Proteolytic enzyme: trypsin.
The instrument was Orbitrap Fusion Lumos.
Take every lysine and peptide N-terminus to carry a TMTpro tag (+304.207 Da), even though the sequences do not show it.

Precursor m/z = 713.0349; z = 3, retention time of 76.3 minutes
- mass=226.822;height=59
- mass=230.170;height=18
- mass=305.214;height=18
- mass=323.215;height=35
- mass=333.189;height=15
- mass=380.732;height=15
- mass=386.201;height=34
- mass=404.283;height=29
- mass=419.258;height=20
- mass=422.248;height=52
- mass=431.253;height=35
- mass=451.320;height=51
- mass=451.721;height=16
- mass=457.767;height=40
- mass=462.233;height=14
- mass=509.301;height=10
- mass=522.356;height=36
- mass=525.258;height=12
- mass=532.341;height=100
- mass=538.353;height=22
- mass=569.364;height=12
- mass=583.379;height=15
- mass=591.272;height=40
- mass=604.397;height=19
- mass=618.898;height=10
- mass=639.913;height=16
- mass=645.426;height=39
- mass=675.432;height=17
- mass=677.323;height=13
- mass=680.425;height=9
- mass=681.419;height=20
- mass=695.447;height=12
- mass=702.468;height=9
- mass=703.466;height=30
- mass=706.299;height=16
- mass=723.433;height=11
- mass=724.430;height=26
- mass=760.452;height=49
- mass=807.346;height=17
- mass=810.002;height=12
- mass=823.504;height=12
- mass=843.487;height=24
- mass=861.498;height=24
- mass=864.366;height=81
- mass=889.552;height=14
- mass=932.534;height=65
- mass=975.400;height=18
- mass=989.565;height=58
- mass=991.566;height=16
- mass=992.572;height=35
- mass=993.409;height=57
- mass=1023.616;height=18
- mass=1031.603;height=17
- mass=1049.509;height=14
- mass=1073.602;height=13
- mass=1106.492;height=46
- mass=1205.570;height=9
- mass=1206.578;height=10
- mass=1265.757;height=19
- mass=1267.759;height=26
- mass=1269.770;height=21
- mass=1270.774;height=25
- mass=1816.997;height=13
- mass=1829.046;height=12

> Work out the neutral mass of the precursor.
Mass (neutral) 2136.083 Da, computed as (m/z − 1.00728) × 3.

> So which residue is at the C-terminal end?
R = arginine.

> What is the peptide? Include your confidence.
NLLDTAVLEGTDEESAR
Estimated confidence: 99%

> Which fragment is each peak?
532.341 (b(2)); 864.366 (y(8)); 932.534 (b(6)); 993.409 (y(9)); 760.452 (b(4)); 1106.492 (y(10)); 591.272 (y(5)); 645.426 (b(3)); 843.487 (b(5)-H2O); 861.498 (b(5)); 419.258 (b(1)); 305.214 (tag ion); 975.400 (y(9)-H2O); 807.346 (y(7)); 1031.603 (b(7)); 706.299 (y(6)); 333.189 (y(3)); 462.233 (y(4)); 1206.578 (y(11) 13C); 1205.570 (y(11))

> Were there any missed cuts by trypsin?
Zero.

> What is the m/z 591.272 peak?
The peak at m/z 591.272 comes from y(5), that is, the last 5 residues (EESAR), charge 1+.

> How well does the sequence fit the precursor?
Computed m/z 713.0363, giving -2.0 ppm error.

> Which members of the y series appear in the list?
y3, y4, y5, y6, y7, y8, y9, y10 and y11.